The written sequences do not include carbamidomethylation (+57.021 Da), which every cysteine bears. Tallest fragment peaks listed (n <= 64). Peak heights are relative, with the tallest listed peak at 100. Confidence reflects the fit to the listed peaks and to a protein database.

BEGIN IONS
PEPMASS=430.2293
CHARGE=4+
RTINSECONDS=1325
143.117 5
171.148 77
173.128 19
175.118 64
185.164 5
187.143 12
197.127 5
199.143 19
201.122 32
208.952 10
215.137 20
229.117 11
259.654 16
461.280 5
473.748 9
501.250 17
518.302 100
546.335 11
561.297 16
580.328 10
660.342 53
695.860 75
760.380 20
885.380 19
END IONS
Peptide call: VVEACERLGSVGSAKR 0.90
Molecular formula: C70H124N24O24S
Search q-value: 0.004
Identified fragments: [(175.118, "y1 +R"), (461.280, "y4 +SAK"), (518.302, "y5 +G"), (259.654, "y5(2+)"), (580.328, "y11(2+)"), (660.342, "y12(2+) +C"), (695.860, "y13(2+) +A"), (760.380, "y14(2+) +E"), (199.143, "b2 +VV"), (171.148, "a2"), (201.122, "int. VE-CO"), (229.117, "int. VE")]

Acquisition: Enzymatic digestion was performed using trypsin. Data acquired on Q Exactive.